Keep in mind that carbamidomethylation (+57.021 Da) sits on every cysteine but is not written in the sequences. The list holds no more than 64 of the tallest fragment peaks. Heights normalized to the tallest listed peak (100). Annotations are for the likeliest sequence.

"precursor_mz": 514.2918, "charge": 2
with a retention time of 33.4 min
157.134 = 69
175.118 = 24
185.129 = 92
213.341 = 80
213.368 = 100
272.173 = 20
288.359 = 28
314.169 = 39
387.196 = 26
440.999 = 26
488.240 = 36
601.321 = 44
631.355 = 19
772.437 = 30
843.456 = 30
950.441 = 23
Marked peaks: 175.118 y1, 387.196 y3, 488.240 y4, 601.321 y5, 843.456 y7, 185.129 b2, 314.169 b3, 157.134 a2
ID: IAELLTPDR
P(correct): 99%
Other possibilities: none in contention
Elemental formula: C45H78N12O15 | Monoisotopic mass: 1026.5710 Da | Bonds covered: 6 of 8 | Protein: Putative isocitrate lyase subunit B (aceAb, O07717)

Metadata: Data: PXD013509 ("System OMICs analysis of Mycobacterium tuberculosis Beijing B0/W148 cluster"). Source organism: Mycobacterium tuberculosis. Sample conditions: material: cells; medium: Middlebrook 7H9 with OADC; extract: whole-cell lysate, in-gel trypsin digest. The digestion used trypsin. Mass spectrometer used: Q Exactive.